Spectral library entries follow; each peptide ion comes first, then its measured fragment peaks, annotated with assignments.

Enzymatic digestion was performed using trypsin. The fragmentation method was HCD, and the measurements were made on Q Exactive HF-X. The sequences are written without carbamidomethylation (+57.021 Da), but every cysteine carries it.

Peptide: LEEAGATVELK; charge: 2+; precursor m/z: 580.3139
84.0451 7 immonium E-H2O
84.0815 14 immonium K-NH3
86.0970 89 immonium L/I
98.0609 7
102.0556 14 immonium E
110.0718 8
120.0810 20
129.1024 38 y1-H2O
130.0862 9 y1-NH3
147.1130 20 y1
175.1191 16
197.1292 6
215.1391 100 a2
216.1872 6
220.0639 10
243.1337 79 b2
252.0356 20
259.0919 8 int. EE
260.1968 13 y2
295.1113 27
337.1243 11
371.2308 8 y3-H2O
372.1758 13 b3
389.2394 14 y3
466.1883 6
488.3127 7 y4
511.2549 6
532.2639 7
549.2878 18
589.3567 14 y5
623.3632 13
654.3156 9 b7-H2O
660.3923 6 y6
710.2604 8
717.4138 39 y7
788.4506 32 y8
868.3244 12
899.4885 9 y9-H2O
917.4941 54 y9
1046.5393 11 y10
Conf.: 99%

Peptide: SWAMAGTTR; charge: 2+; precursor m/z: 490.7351
70.0659 27
72.0816 26
84.0815 16
86.0971 100
110.0716 9
115.0506 12
115.0871 9
120.0811 82
129.1025 51
130.0658 11
130.0869 10
132.0812 15
136.0758 39
141.1025 9
147.1129 15
169.0975 10
173.1290 19
175.1192 13 y1
187.0868 19
200.1033 9
202.0825 22
233.1649 44
244.1659 9
246.1236 46 a2
259.1047 17
261.1599 10
262.1179 9
274.1187 37 b2
345.1549 11 b3
390.2055 14
427.2236 9
434.2350 13 y4
462.2852 9
505.2732 24 y5
611.3137 9
636.3146 22 y6
682.3522 24
690.3796 22
707.3505 54 y7
853.4410 19
Conf.: 99%